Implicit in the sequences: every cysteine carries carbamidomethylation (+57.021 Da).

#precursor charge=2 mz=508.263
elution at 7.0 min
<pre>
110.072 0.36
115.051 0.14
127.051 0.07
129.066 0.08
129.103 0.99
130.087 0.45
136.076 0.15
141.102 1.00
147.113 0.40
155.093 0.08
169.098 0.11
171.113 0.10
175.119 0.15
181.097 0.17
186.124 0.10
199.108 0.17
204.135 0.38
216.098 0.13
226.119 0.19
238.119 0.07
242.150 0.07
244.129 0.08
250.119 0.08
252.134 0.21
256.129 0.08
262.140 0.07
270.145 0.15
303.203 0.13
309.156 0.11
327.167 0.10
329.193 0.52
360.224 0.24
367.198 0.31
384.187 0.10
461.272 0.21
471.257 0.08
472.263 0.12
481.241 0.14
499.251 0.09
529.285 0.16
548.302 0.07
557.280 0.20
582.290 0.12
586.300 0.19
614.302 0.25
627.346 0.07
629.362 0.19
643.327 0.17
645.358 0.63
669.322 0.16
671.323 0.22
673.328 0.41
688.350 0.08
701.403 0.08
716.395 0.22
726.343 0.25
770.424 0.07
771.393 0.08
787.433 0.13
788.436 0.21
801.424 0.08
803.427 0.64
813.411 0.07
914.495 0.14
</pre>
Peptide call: VDKSAADGPR (prob. 90%)
Explained intensity: 14%; Bond coverage: 5 of 9; Measured neutral mass: 1014.511 Da; Order not shown by the fragments: V1-D2, A5-D7, G8-P9
Marked peaks:
<pre>
110.072 0.36 unassigned
115.051 0.14 unassigned
127.051 0.07 unassigned
129.066 0.08 unassigned
129.103 0.99 unassigned
130.087 0.45 unassigned
136.076 0.15 unassigned
141.102 1.00 unassigned
147.113 0.40 unassigned
155.093 0.08 unassigned
169.098 0.11 unassigned
171.113 0.10 unassigned
175.119 0.15 y1
181.097 0.17 unassigned
186.124 0.10 unassigned
199.108 0.17 unassigned
204.135 0.38 unassigned
216.098 0.13 unassigned
226.119 0.19 unassigned
238.119 0.07 unassigned
242.150 0.07 unassigned
244.129 0.08 unassigned
250.119 0.08 unassigned
252.134 0.21 unassigned
256.129 0.08 unassigned
262.140 0.07 unassigned
270.145 0.15 unassigned
303.203 0.13 unassigned
309.156 0.11 unassigned
327.167 0.10 unassigned
329.193 0.52 y3
360.224 0.24 unassigned
367.198 0.31 unassigned
384.187 0.10 unassigned
461.272 0.21 unassigned
471.257 0.08 unassigned
472.263 0.12 unassigned
481.241 0.14 unassigned
499.251 0.09 precursor-H2O^2
529.285 0.16 unassigned
548.302 0.07 unassigned
557.280 0.20 unassigned
582.290 0.12 unassigned
586.300 0.19 y6
614.302 0.25 unassigned
627.346 0.07 unassigned
629.362 0.19 unassigned
643.327 0.17 unassigned
645.358 0.63 unassigned
669.322 0.16 b7-H2O
671.323 0.22 unassigned
673.328 0.41 y7
688.350 0.08 unassigned
701.403 0.08 unassigned
716.395 0.22 unassigned
726.343 0.25 b8-H2O
770.424 0.07 unassigned
771.393 0.08 unassigned
787.433 0.13 unassigned
788.436 0.21 unassigned
801.424 0.08 y8
803.427 0.64 unassigned
813.411 0.07 unassigned
914.495 0.14 unassigned
</pre>

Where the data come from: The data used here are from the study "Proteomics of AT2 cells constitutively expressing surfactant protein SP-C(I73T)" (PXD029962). The sample comes from Mus musculus. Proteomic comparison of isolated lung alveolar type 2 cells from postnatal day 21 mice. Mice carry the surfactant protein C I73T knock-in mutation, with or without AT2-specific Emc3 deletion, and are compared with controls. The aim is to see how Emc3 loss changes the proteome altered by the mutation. The proteins underwent trypsin digestion. Instrument and fragmentation method: Q Exactive HF, HCD.